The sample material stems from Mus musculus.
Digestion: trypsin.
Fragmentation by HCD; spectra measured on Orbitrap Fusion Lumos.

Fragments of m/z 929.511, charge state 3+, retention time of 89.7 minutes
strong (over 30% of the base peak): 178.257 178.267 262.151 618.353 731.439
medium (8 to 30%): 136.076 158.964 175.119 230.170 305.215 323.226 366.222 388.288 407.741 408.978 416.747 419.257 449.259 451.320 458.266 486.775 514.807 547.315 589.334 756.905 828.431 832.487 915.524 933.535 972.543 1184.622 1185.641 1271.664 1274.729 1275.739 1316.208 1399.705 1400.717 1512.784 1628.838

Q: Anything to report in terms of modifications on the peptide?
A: Yes. To report: a TMTpro tag on the N-terminus and a TMTpro tag on K18.

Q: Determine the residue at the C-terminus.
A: It is arginine (R).

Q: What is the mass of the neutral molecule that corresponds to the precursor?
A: 2785.511 Da, i.e. (m/z − 1.00728) × 3.

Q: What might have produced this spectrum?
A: (+304.21)-NAGALTTLLDLGASPDYK(+304.21)DSR
Match confidence: 0.99

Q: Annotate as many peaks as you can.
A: 136.076 is immonium Y, 175.119 is y1, 262.151 is y2, 305.215 is whole tag, 419.257 is b1, 486.775 is y5^2, 547.315 is b3, 618.353 is b4, 731.439 is b5, 756.905 is y11^2, 832.487 is b6, 915.524 is b7-H2O, 933.535 is b7, 972.543 is y5, 1184.622 is y7, 1271.664 is y8, 1274.729 is b10, 1275.739 is b10 iso1, 1399.705 is y10, 1400.717 is y10 iso1, 1512.784 is y11

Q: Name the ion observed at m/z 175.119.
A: m/z 175.119 is labelled y1, which refers to the last residue (R), charge 1+.

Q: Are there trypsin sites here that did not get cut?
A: 1, on the C-terminal side of K18.

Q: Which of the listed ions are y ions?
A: y1, y2, y5, y7, y8, y10 and y11.